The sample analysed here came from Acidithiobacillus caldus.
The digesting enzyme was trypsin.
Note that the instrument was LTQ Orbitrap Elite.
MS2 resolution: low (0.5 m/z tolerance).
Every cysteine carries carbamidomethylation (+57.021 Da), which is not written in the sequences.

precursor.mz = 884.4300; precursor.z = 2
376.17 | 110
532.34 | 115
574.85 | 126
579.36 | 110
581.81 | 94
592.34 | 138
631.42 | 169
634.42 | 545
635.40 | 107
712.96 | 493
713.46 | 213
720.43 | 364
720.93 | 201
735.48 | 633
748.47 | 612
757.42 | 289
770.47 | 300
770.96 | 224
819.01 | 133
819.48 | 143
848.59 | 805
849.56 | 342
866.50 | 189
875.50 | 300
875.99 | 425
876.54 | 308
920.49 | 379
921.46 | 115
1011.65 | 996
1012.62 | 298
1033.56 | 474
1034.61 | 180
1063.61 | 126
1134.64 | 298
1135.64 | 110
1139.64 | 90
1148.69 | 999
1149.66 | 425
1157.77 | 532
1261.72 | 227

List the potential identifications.
MPDYIHYITPQFSR, near certain

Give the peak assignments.
634.42 = y5 | 735.48 = y6 | 848.59 = y7 | 1011.65 = y8 | 1148.69 = y9 | 574.85 = y9^2 | 1261.72 = y10 | 631.42 = y10^2 | 712.96 = y11^2 | 770.47 = y12^2 | 819.01 = y13^2 | 757.42 = b6 | 920.49 = b7 | 1033.56 = b8 | 1134.64 = b9 | 592.34 = a5 | 875.50 = precursor-H2O^2 | 635.40 = y5+i | 849.56 = y7+i | 921.46 = b7+i | 1012.62 = y8+i | 1034.61 = b8+i | 1135.64 = b9+i | 1149.66 = y9+i